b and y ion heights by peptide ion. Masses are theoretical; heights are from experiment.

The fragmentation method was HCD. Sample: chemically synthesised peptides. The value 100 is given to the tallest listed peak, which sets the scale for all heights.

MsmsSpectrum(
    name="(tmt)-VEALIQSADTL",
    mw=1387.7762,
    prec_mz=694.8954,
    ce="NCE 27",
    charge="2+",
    x=[132.102,233.150,329.239,348.177,419.214,458.281,506.246,529.318,634.304,642.402,747.388,755.486,883.545,970.577,1041.614,1156.641],
    relInt=[3,44,3,8,2,4,9,9,8,72,2,100,67,22,21,32],
    ion=["y1","y2","b1","y3","y4","b2","y5","b3","y6","b4","y7","b5","b6","b7","b8","b9"]
)

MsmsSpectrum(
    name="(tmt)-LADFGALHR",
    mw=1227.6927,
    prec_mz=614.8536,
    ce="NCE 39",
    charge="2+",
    x=[175.119,312.178,343.254,414.291,425.262,496.299,527.798,529.318,553.320,676.387,700.389,733.408,804.445,815.416,886.453,917.529,1054.588],
    relInt=[100,11,38,14,5,3,3,84,10,8,95,29,65,12,27,47,18],
    ion=["y1","y2","b1","b2","y3","y4","b8++","b3","y5","b4","y6","b5","b6","y7","y8","b7","b8"]
)

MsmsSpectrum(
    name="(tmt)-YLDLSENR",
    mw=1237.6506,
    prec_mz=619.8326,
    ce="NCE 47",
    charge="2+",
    x=[175.119,289.162,393.234,418.204,505.237,506.318,618.321,621.345,733.348,734.429,821.461,846.432],
    relInt=[58,59,45,6,8,19,46,100,4,12,8,4],
    ion=["y1","y2","b1","y3","y4","b2","y5","b3","y6","b4","b5","y7"]
)

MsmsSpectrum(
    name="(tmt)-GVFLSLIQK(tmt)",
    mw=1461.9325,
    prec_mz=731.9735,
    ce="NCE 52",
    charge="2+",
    x=[287.192,376.276,386.260,504.334,533.328,617.418,646.413,730.502,733.445,817.534,846.529],
    relInt=[100,22,91,15,75,5,33,2,30,2,2],
    ion=["b1","y1","b2","y2","b3","y3","b4","y4","b5","y5","b6"]
)